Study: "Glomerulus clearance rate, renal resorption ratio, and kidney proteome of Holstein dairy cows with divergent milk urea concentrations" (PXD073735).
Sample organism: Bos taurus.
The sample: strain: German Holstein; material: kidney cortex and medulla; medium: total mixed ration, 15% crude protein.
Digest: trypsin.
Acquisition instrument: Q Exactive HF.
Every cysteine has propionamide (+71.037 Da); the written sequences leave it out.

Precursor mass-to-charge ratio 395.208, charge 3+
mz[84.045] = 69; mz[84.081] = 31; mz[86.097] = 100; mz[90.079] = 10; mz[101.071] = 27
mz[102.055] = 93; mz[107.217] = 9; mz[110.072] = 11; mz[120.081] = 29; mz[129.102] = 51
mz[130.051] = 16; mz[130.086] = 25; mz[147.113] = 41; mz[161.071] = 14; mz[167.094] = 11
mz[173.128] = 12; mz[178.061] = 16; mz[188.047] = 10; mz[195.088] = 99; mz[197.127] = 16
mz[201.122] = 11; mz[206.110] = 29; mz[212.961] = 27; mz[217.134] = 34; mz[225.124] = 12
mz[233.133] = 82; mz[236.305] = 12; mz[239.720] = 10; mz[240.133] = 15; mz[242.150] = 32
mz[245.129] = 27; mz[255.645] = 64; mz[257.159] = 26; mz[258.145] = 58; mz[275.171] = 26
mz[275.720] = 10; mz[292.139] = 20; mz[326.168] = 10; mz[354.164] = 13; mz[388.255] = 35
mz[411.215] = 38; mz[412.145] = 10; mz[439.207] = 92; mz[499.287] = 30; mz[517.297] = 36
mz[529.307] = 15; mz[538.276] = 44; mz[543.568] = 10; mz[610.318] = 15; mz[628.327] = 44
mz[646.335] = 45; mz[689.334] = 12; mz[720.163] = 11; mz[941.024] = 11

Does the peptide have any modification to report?
No modifications to list.

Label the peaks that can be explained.
147.113 -> y1, 275.171 -> y2, 388.255 -> y3, 517.297 -> y4, 646.335 -> y5, 195.088 -> b2, 292.139 -> b3, 439.207 -> b4, 538.276 -> b5, 129.102 -> y1-H2O, 130.086 -> y1-NH3, 257.159 -> y2-H2O, 258.145 -> y2-NH3, 499.287 -> y4-H2O, 628.327 -> y5-H2O, 167.094 -> a2, 411.215 -> a4, 217.134 -> PF-CO internal, 242.150 -> LQ internal, 245.129 -> PF internal, 84.045 -> immonium E-H2O, 84.081 -> immonium K-NH3, 86.097 -> immonium L/I, 101.071 -> immonium Q, 102.055 -> immonium E, 110.072 -> immonium H, 120.081 -> immonium F

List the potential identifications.
  GHPFVEELQK (99%)

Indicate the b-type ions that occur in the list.
b2, b3, b4 and b5.

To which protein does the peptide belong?
Corrinoid adenosyltransferase MMAB (MMAB, Q58D49), residues 101 to 110.